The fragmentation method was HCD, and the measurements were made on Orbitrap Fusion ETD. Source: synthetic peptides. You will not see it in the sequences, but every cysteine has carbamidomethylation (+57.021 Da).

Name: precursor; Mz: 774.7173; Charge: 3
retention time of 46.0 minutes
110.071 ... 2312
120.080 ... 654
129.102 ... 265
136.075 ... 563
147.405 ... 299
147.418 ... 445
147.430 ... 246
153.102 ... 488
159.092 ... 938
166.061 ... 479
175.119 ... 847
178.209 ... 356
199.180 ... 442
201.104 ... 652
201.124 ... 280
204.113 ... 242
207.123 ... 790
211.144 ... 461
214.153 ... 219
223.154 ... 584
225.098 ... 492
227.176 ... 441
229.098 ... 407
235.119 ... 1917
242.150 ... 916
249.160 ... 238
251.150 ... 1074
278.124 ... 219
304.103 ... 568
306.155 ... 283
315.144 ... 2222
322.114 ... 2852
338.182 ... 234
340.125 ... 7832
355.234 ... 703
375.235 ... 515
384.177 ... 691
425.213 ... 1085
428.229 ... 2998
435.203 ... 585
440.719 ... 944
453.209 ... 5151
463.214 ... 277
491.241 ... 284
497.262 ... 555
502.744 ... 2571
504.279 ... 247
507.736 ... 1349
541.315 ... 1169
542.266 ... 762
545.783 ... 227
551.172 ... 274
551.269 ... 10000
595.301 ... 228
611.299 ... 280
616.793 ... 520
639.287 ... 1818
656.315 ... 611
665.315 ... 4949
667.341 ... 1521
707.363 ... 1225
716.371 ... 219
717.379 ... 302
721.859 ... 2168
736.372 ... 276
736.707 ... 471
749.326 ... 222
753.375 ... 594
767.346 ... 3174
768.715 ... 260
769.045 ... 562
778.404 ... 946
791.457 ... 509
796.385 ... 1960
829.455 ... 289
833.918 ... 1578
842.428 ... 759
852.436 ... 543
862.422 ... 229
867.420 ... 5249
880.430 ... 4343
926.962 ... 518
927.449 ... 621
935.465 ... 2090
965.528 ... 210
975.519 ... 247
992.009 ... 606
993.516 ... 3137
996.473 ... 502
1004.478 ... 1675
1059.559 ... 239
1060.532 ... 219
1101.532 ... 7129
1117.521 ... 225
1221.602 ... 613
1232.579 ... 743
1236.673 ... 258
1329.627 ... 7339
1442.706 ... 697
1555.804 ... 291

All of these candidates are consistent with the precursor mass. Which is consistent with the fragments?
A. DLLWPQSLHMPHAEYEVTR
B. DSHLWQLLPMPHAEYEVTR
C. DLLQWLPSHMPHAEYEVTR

B, peptide DSHLWQLLPMPHAEYEVTR. Ion matches (b and y): 16 for A, 33 for B and 18 for C.

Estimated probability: 0.99
Peak assignments:
mz,ion
110.071,immonium H
136.075,immonium Y
159.092,immonium W
175.119,y(1)+
199.180,internal-LL-CO
201.104,internal-PM-CO
201.124,internal-VT
207.123,internal-PH-CO
211.144,internal-LP
214.153,internal-QL-CO
223.154,internal-HL-CO
225.098,internal-SH
227.176,internal-LL
229.098,internal-PM
235.119,internal-PH
242.150,internal-QL
251.150,internal-HL
306.155,internal-PHA
315.144,internal-WQ
322.114,b(3)-H2O+
338.182,internal-SHL
340.125,b(3)+
355.234,internal-QLL
375.235,y(3)+
384.177,b(6)++
425.213,y(7)-H2O++
428.229,internal-LWQ
435.203,b(4)-H2O+
440.719,b(7)++
453.209,b(4)+
463.214,internal-PMPH
497.262,b(8)++
502.744,y(8)++
504.279,y(4)+
541.315,internal-LWQL
542.266,y(9)-H2O++
545.783,b(9)++
551.269,y(9)++
611.299,a(5)+
616.793,y(10)++
639.287,b(5)+
656.315,y(11)-H2O++
665.315,y(11)++
667.341,y(5)+
707.363,y(17)+++
721.859,y(12)++
736.372,y(18)+++
736.707,y(18)+++ iso1
767.346,b(6)+
768.715,precursor-H2O+++
769.045,precursor-NH3+++
778.404,y(13)++
796.385,y(6)+
833.918,y(14)-NH3++
842.428,y(14)++
852.436,a(7)+
862.422,b(7)-H2O+
867.420,y(7)+
880.430,b(7)+
926.962,y(15)-NH3++
927.449,y(15)-NH3++ iso1
935.465,y(15)++
965.528,a(8)+
992.009,y(16)++
993.516,b(8)+
1004.478,y(8)+
1060.532,y(17)++
1101.532,y(9)+
1221.602,b(10)+
1232.579,y(10)+
1329.627,y(11)+
1442.706,y(12)+
1555.804,y(13)+